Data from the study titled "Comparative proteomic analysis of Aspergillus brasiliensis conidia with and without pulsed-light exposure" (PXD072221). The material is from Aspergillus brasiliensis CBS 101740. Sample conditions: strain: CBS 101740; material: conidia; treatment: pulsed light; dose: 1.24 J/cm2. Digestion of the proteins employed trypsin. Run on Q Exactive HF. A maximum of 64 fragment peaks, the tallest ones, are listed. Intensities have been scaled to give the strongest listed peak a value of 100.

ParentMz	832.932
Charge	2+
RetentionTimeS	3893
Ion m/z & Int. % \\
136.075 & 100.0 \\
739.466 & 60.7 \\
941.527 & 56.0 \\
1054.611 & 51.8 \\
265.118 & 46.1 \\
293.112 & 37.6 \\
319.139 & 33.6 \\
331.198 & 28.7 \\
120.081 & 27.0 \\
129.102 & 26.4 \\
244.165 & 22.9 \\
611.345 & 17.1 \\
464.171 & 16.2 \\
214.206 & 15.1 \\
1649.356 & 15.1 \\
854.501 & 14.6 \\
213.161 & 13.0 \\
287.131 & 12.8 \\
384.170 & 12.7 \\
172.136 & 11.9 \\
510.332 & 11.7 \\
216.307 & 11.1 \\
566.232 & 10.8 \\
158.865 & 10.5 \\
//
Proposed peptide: YENGFISDPVVLSPK
Conf.: confident
Bonds covered: 8 of 14
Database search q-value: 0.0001
Source protein: Inosine-5'-monophosphate dehydrogenase (ASPBRDRAFT_42584, A0A1L9UMC6)
Measured neutral mass: 1663.849 Da
Labelled peaks: [(136.075, "Y immonium"), (739.466, "y7"), (941.527, "y9"), (1054.611, "y10"), (265.118, "a2"), (293.112, "b2"), (319.139, "internal-NGF"), (331.198, "y3"), (120.081, "F immonium"), (129.102, "y1-H2O"), (244.165, "y2"), (464.171, "b4"), (854.501, "y8"), (213.161, "internal-VL")]